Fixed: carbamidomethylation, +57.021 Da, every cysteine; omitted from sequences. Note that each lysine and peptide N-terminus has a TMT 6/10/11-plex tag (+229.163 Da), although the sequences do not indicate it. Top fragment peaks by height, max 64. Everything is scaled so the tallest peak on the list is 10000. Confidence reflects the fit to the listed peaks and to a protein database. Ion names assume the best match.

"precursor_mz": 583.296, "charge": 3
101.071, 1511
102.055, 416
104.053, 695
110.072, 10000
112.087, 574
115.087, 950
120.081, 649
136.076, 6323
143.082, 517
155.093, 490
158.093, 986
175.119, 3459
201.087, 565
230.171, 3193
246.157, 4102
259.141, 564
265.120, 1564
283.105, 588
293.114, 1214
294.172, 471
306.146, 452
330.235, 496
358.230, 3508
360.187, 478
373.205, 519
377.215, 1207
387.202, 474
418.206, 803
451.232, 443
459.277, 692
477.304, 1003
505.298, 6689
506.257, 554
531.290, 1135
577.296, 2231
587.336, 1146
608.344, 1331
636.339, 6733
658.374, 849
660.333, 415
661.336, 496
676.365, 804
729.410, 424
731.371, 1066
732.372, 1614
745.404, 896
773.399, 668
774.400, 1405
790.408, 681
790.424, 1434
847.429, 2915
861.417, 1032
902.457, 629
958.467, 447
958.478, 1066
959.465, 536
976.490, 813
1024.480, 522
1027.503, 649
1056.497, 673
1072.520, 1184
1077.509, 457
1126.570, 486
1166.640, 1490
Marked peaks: y1 +R 175.119 | y3 +TT 377.215 | y4 +E 506.257 | y5 +A 577.296 | y6 +V 676.365 | y7 +N 790.408 | y8 +G 847.429 | b1 +Q 358.230 | b2 +F 505.298 | b3 +M 636.339 | b4 +H 773.399 | b4^2+ 387.202 | b5^2+ +Q 451.232 | b6 +G 958.478 | b7 +N 1072.520 | y1-17 158.093 | y2-17 259.141 | y3-17 360.187 | y9-17 958.467 | a1 330.235 | a2 477.304 | a3 608.344 | a4 745.404 | int. AE 201.087 | imm(Q) 101.071 | imm(E) 102.055 | imm(M) 104.053 | imm(H) 110.072 | imm(R-17) 112.087 | imm(F) 120.081 | cleaved tag 230.171 | y9-17 isotope 959.465
Sequences that fit:
#1 QFMHQGNVAETTR (0.99)
Mods: only the fixed ones | Formula: C71[13C]4H119N22[15N]O23S | Explained intensity: 62% | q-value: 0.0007 | Observed mass: 1746.866 Da | Residues whose order the peaks leave open: none

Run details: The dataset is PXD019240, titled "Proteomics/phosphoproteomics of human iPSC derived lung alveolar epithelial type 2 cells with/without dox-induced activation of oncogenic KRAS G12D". Organism of origin: Homo sapiens. The enzyme used for digestion was trypsin. Note that the instrument was Q Exactive HF-X. Charge deconvolution was applied to those fragments whose charge was readable.